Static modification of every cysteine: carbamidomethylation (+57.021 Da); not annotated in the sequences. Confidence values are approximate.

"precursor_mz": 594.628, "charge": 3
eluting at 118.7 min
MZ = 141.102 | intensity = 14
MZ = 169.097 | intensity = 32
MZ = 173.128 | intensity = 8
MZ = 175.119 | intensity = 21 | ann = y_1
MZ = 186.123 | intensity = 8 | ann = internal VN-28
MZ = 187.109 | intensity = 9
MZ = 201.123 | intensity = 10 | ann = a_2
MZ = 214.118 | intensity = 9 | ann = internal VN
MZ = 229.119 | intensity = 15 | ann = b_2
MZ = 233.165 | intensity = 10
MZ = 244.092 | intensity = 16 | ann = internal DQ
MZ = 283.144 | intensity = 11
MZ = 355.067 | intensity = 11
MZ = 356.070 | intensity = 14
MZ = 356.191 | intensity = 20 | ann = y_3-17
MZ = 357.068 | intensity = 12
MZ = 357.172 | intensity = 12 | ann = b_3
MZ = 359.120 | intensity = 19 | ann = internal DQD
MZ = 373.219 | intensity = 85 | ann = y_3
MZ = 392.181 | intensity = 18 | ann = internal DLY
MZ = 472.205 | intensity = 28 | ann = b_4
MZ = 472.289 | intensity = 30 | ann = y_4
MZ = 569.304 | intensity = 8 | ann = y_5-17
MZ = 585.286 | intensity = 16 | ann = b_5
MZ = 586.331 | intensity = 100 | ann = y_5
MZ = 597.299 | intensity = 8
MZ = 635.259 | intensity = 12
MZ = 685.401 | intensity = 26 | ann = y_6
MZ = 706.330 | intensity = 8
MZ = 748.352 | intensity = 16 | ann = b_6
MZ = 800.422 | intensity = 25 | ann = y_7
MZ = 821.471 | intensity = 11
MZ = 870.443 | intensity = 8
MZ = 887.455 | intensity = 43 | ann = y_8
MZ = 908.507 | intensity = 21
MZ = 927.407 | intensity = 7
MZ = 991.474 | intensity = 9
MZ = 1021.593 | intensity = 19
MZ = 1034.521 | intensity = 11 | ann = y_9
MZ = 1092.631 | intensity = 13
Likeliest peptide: LDQDLYFSDVNVPTR
Confidence: 99%
Mods: none
Elemental formula: C79H120N20O27
Monoisotopic mass: 1780.8632 Da
Bonds covered: 12 of 14
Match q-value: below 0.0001
Precursor neutral mass: 1780.862 Da
Order not fixed by the main ion series: L1-D2, P13-T14

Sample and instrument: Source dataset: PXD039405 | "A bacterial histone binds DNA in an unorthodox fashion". Conditions of this sample: organism: Bdellovibrio bacteriovorus; material: cells; extract: whole cell extract; method: Q Exactive, HCD, 120 min gradient. The peptides come from proteins digested with trypsin. Acquired with HCD fragmentation.